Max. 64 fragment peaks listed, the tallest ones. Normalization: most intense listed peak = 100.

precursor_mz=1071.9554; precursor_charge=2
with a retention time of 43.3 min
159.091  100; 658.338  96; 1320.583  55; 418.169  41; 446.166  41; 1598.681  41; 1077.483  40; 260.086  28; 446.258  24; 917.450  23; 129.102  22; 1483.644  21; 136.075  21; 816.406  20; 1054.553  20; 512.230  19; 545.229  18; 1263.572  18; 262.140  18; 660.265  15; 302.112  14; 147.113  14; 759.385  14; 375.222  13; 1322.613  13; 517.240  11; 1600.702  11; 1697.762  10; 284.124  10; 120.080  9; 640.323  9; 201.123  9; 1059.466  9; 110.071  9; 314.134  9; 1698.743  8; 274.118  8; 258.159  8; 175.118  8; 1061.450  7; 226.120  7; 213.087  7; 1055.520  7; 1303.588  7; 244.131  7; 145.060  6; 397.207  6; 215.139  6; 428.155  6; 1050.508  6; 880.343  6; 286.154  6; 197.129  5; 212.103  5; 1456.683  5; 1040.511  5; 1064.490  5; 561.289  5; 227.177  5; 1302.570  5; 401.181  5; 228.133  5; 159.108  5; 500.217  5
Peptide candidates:
- SGDWVDYGWC[Carbamidomethyl]TGTPDALDK (99%)
PTMs: carbamidomethylation on C10 | Chemical formula: C94H131N23O33S | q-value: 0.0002
Explained peaks:
| m/z | ion |
|---|---|
| 147.113 | y1 +K |
| 262.140 | y2 +D |
| 375.222 | y3 +L |
| 446.258 | y4 +A |
| 561.289 | y5 +D |
| 658.338 | y6 +P |
| 759.385 | y7 +T |
| 816.406 | y8 +G |
| 917.450 | y9 +T |
| 1077.483 | y10 +C[Carbamidomethyl] |
| 1263.572 | y11 +W |
| 1320.583 | y12 +G |
| 1483.644 | y13 +Y |
| 1598.681 | y14 +D |
| 145.060 | b2 +SG |
| 260.086 | b3 +D |
| 446.166 | b4 +W |
| 545.229 | b5 +V |
| 660.265 | b6 +D |
| 880.343 | b8 +YG |
| 129.102 | y1-H2O |
| 244.131 | y2-H2O |
| 640.323 | y6-H2O |
| 1059.466 | y10-H2O |
| 1302.570 | y12-H2O |
| 428.155 | b4-H2O |
| 418.169 | a4 |
| 517.240 | a5 |
| 213.087 | int. PD |
| 258.159 | int. WV-CO |
| 274.118 | int. DW-CO |
| 284.124 | int. PDA |
| 286.154 | int. WV |
| 302.112 | int. DW |
| 314.134 | int. TPD |
| 397.207 | int. PDAL |
| 401.181 | int. DWV |
| 512.230 | int. PDALD |
| 136.075 | Imm-Y |
| 159.091 | Imm-W |

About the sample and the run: The study tests how 312 therapeutic compounds affect the metaproteomes of six ex vivo cultured human gut microbiota, looking at functional redundancy and antimicrobial resistance proteins. This deposit holds two label-free runs from the drug-screen plates. Ex vivo fecal microbiota cultured with drugs; proteins trypsin-digested; label-free nanoLC-MS/MS on C18 tip column, 1 h gradient, Orbitrap Exploris 480, DDA top-15 HCD. Conditions of this sample: organism: human gut metagenome; material: feces (ex vivo cultured gut microbiota). The digest was prepared with trypsin. Note that the data were acquired on Orbitrap Exploris 480 with HCD fragmentation.